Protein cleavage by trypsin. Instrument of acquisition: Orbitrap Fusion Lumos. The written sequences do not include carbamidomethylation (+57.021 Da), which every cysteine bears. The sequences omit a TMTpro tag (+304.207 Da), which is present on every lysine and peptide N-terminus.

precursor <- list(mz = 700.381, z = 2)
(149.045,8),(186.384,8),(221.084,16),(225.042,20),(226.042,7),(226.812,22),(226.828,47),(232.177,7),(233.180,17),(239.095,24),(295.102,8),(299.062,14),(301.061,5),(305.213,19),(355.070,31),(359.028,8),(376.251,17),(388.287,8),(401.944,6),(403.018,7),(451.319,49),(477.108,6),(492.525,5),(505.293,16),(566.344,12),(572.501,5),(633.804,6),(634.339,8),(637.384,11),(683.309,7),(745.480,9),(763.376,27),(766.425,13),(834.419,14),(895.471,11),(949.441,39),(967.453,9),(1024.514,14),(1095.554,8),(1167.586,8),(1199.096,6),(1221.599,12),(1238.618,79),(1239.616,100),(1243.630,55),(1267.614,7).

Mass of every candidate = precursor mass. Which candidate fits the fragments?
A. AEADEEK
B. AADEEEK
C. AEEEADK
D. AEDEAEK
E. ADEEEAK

AEEEADK, choice C.

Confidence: 99%
Assigned peaks: 451.319 -> y1; 566.344 -> y2; 637.384 -> y3; 766.425 -> y4; 895.471 -> y5; 1024.514 -> y6; 376.251 -> b1; 505.293 -> b2; 634.339 -> b3; 763.376 -> b4; 834.419 -> b5; 949.441 -> b6; 305.213 -> cleaved tag